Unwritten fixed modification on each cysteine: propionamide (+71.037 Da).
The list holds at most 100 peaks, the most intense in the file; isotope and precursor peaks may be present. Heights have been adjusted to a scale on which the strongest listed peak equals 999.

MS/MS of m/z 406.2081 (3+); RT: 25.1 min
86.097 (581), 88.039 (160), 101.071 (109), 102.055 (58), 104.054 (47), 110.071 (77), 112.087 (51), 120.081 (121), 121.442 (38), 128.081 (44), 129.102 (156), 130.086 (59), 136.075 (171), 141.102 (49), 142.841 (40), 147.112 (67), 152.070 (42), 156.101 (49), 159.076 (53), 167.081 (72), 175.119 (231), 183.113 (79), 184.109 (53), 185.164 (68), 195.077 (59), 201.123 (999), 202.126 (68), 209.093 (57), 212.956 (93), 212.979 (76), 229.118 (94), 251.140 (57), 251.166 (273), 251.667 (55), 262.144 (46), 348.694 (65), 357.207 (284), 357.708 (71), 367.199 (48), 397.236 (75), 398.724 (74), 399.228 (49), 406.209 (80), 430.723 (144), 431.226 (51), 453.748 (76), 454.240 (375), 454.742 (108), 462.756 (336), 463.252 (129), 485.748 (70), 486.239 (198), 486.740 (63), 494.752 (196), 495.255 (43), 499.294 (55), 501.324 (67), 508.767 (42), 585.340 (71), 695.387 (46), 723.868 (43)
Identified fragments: y1 +R at 175.119; y4 +GIR at 501.324; y4++ at 251.166; y6++ +PD at 357.207; y7++ +M[+15.9949] at 430.723; y8++ +Q at 494.752; b2 +DI at 229.118; y6-H2O at 695.387; y6-NH3++ at 348.694; y7-CH4SO++ at 398.724; y8-CH4SO++ at 462.756; y8-H2O++ at 485.748; y8-NH3++ at 486.239; a1 at 88.039; a2 at 201.123; p+++ at 406.209; immonium L/I at 86.097; immonium Q at 101.071; immonium M at 104.054; immonium R-NH3 at 112.087; a2 M+1 at 202.126; y4++ M+1 at 251.667; y6++ M+1 at 357.708; y7-CH4SO++ M+1 at 399.228; y7++ M+1 at 431.226; y8-NH3++ M+1 at 486.740; y8++ M+1 at 495.255
Leading candidate: DIQM[+15.9949]PDGIRR
Assignment confidence: very strong
Modifications: oxidation on M4
Error: -0.4 ppm
Matched intensity: 62%
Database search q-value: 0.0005
Protein's organism: Bos taurus
Observed mass: 1215.602 Da

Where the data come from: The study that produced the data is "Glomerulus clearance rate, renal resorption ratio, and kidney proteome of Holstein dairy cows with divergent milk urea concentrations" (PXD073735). Material from Bos taurus was analysed. Experimental condition: strain: German Holstein; material: kidney cortex and medulla; medium: total mixed ration, 15% crude protein. The sample was digested using trypsin. These spectra were measured on Q Exactive HF.